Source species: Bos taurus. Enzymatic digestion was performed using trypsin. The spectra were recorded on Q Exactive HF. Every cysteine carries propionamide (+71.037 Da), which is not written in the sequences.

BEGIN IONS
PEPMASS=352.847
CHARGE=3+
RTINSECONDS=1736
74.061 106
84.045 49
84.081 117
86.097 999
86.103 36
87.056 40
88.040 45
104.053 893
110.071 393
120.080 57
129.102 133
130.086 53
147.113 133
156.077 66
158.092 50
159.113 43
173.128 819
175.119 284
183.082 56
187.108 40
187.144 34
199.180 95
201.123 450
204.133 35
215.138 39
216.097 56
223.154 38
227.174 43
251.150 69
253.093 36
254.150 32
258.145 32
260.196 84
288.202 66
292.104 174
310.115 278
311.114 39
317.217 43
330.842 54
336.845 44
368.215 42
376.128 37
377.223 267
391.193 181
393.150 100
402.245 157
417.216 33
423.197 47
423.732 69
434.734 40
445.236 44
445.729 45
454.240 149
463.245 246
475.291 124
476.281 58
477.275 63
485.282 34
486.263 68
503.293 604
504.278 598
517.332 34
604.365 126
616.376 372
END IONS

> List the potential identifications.
MGDHLTNLR - 99%

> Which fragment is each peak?
y1+	175.12
y2+	288.20
y3+	402.25
y4+	503.29
y5+	616.38
y6++	377.22
y7++	434.73
y8++	463.25
y1-NH3+	158.09
y4-H2O+	485.28
y4-NH3+	486.26
y6-H2O++	368.22
y8-H2O++	454.24
int LT-CO	187.14
int LT	215.14
int TN	216.10
int HL-CO	223.15
int HL	251.15
int DH	253.09
int GDH	310.12
int GDHL	423.20
immonium T	74.06
immonium L/I	86.10
immonium N	87.06
immonium D	88.04
immonium M	104.05
immonium H	110.07

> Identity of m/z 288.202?
Identity of m/z 288.202: y2+ - the last 2 residues (LR), charge 1+.

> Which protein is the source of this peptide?
Ferritin light chain (FTL, O46415), residues 145 to 153; the same sequence is also encoded elsewhere (other genes: 3).